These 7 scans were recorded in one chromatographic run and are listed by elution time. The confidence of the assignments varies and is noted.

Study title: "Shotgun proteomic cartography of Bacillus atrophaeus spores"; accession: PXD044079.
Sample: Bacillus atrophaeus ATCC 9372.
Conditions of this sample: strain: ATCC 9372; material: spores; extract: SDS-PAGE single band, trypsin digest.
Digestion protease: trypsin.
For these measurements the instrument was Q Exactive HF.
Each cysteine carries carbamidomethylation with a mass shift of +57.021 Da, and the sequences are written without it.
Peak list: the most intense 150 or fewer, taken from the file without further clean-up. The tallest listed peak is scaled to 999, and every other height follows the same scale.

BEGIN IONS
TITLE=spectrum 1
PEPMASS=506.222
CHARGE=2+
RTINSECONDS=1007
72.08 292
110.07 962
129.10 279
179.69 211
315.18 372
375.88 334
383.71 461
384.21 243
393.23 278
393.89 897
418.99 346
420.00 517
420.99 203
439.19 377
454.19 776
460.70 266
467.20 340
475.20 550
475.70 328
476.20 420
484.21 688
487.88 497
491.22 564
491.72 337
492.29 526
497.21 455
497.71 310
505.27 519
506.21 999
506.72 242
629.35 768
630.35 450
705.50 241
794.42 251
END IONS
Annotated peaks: none
Peptide call: none found

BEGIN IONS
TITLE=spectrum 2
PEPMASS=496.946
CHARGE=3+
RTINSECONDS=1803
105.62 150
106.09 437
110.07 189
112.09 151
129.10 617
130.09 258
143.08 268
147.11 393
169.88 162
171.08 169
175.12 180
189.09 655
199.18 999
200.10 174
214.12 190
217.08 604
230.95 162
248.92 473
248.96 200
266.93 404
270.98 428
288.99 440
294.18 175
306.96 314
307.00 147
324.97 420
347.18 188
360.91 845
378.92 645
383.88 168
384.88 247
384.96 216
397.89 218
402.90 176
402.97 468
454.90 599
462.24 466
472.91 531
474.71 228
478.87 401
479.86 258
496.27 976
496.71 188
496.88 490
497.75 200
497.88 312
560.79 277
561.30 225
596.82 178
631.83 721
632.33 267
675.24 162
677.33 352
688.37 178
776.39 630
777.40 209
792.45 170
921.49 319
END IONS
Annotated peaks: 199.18 -> a2; 631.83 -> y12^2+; 129.10 -> y1-H2O; 147.11 -> y1; 921.49 -> y8; 560.79 -> y10^2+; 632.33 -> y12^2+ 13C; 130.09 -> y1-NH3; 561.30 -> y10^2+ 13C; 688.37 -> y13^2+; 792.45 -> y7
Peptide call: IIAAAQESKTETVK - 90%
PTMs: none
Share of listed intensity explained: 22%
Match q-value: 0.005
From protein: Inner spore coat protein (BATR1942_13715, A0ABM5M0W4)

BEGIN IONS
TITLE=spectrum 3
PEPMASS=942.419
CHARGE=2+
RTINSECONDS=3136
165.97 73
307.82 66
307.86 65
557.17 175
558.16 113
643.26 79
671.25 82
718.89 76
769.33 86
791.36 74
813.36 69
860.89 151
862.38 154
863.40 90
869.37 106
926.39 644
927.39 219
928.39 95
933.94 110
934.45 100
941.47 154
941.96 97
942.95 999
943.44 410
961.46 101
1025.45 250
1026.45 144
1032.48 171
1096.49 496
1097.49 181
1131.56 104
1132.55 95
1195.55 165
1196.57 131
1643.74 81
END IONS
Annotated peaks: none
Peptide call: no confident match

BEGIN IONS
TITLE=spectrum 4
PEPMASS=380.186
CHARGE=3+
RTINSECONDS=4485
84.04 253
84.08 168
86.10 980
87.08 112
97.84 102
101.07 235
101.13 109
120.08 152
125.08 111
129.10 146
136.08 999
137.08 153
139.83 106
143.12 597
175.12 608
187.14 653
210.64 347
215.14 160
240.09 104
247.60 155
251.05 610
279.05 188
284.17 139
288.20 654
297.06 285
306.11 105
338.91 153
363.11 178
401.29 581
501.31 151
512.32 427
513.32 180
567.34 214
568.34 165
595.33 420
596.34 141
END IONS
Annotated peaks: none
Peptide call: unknown

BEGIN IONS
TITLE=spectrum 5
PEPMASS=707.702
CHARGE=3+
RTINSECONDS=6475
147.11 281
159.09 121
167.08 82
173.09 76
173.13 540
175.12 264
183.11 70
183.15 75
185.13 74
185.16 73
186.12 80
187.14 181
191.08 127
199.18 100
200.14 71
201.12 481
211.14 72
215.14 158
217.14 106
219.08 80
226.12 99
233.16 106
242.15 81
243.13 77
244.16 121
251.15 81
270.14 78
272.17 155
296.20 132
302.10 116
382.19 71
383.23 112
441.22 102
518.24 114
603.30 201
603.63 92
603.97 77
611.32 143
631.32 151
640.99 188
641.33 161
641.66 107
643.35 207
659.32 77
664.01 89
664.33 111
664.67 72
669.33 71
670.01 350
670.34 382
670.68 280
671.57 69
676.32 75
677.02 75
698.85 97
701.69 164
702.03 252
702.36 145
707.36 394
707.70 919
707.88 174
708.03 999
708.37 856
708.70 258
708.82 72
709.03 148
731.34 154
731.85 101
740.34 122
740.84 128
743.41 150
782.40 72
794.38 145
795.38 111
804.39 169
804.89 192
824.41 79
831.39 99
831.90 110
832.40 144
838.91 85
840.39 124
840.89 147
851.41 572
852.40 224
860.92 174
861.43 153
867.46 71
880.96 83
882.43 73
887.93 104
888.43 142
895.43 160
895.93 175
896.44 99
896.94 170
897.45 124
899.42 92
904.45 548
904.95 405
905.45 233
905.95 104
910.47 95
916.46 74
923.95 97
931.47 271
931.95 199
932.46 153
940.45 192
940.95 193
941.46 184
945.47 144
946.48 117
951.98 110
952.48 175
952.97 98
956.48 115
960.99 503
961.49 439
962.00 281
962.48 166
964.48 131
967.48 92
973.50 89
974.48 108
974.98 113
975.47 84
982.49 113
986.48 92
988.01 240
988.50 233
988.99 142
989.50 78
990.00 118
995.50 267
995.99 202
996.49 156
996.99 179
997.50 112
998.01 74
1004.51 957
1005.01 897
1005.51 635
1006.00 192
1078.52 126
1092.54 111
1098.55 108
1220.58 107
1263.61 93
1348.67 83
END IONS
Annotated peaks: none
Peptide call: no peptide assigned

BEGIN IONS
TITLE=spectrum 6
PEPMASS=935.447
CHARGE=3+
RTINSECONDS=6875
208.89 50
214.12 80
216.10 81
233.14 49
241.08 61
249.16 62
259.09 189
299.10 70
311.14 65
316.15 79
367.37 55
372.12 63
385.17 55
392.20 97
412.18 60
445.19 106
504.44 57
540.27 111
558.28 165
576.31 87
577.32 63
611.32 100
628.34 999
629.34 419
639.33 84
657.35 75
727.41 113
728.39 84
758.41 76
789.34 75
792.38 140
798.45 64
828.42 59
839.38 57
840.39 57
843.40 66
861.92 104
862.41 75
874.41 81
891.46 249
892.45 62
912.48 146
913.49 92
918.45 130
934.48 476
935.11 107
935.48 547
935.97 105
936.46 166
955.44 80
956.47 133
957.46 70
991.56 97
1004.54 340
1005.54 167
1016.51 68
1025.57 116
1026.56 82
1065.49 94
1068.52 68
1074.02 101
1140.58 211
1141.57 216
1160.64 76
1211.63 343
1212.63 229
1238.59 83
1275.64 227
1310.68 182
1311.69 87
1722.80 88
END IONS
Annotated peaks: 918.45 -> y15^2+; 1065.49 -> b10-NH3; 1722.80 -> y14; 1238.59 -> y21^2+; 214.12 -> b2; 789.34 -> b8-NH3; 311.14 -> b3-H2O
Peptide call: VNDSGSVFYIFENEEDIKDLDSIR - 60%
Likely also present: SVEELVADLNAVPENIR, charge 2, m/z 934.49; its peaks: 316.15 -> b3; 628.34 -> y5; 798.45 -> y7; 843.40 -> b8; 912.48 -> y8; 1025.57 -> y9; 1211.63 -> y11

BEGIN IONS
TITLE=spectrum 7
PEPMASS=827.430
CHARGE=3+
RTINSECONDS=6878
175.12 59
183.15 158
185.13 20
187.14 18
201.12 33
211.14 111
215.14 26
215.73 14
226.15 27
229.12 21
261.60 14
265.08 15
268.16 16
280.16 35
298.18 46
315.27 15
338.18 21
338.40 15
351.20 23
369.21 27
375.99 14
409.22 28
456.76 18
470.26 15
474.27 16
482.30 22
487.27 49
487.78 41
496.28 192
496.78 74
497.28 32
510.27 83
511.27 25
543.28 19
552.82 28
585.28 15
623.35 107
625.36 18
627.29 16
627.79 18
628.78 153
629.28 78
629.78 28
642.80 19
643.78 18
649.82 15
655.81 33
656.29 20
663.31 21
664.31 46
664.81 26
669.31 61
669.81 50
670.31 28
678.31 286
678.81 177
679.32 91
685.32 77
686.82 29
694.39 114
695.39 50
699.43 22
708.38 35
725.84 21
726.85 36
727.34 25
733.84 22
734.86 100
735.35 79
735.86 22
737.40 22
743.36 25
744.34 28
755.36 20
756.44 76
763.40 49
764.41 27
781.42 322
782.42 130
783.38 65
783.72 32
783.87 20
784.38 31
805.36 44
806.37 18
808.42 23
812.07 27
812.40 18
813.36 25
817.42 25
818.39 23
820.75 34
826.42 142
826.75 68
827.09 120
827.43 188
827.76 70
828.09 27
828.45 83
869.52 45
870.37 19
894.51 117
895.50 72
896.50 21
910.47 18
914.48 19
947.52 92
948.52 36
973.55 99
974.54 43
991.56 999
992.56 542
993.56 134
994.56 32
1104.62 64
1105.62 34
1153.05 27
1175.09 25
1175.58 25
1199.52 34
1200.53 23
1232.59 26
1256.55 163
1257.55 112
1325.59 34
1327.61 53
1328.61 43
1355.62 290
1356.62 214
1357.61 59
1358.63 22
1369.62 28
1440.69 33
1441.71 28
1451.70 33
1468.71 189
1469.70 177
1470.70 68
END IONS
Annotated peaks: none
Peptide call: no confident match